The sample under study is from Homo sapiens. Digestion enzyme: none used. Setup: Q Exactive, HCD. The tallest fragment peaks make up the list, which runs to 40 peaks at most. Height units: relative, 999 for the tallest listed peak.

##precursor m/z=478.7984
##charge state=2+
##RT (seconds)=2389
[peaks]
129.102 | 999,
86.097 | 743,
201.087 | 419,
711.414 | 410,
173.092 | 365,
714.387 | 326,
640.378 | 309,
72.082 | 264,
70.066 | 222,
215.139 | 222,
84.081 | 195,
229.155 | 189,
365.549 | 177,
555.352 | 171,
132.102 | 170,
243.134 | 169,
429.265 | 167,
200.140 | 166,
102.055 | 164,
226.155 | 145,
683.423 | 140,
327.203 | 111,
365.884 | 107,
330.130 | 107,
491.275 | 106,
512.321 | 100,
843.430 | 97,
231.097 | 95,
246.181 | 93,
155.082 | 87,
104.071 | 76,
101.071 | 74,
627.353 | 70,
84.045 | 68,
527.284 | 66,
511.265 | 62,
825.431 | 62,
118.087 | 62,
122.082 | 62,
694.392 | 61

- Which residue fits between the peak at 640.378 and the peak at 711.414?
  gap=71.036; residue=alanine (A); residue mass=71.037

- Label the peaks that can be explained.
  118.087 -> y1, 246.181 -> y2, 512.321 -> b4, 640.378 -> b5, 711.414 -> b6, 229.155 -> y2-NH3, 694.392 -> b6-NH3, 683.423 -> a6, 72.082 -> imm V, 84.045 -> imm E-H2O, 84.081 -> imm K-NH3, 86.097 -> imm L/I, 101.071 -> imm Q, 102.055 -> imm E

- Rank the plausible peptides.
  RELIQAKV
P(correct): 99%
Alternatives: n/a